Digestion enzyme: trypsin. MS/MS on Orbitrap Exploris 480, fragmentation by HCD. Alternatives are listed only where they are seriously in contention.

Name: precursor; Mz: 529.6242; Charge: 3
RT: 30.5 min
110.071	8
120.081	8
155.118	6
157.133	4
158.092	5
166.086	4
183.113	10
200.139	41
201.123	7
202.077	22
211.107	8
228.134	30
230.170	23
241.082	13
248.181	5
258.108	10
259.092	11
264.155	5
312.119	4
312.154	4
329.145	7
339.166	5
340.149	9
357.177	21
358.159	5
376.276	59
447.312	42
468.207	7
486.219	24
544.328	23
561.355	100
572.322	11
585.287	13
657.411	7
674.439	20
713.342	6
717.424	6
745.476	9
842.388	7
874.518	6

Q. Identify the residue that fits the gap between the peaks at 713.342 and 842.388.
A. A difference of 129.046 is observed; it matches glutamate (E), residue mass 129.043.

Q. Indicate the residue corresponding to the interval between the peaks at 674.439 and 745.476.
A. The residue matching the gap of 71.037 is alanine (A), residue mass 71.037.

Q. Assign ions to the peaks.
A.
  200.139 a2
  211.107 b2-17
  228.134 b2
  230.170 cleaved tag
  241.082 internal-EE-18
  258.108 internal-QE
  259.092 internal-EE
  329.145 internal-QEA
  339.166 b3-18
  340.149 b3-17
  357.177 b3
  358.159 internal-EEV
  376.276 y1
  447.312 y2
  468.207 b4-18
  486.219 b4
  544.328 y3-17
  561.355 y3
  585.287 b5
  657.411 y4-17
  674.439 y4
  713.342 b6
  745.476 y5
  842.388 b7
  874.518 y6

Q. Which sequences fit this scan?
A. NLEEVQEAINAK[+229.1629]
Est. probability: 0.99

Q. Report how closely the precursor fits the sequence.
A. The theoretical m/z is 529.6244, which gives an error of -0.4 ppm.

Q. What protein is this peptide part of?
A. nicotinate-nucleotide diphosphorylase (carboxylating) (nadC, A0A411DR94, Chryseobacterium indologenes), residues 206 to 217.

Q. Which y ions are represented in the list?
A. y1, y2, y3, y4, y5 and y6.

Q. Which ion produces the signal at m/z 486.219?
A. Peak at m/z 486.219, assigned b4: the first 4 residues (NLEE), charge 1+.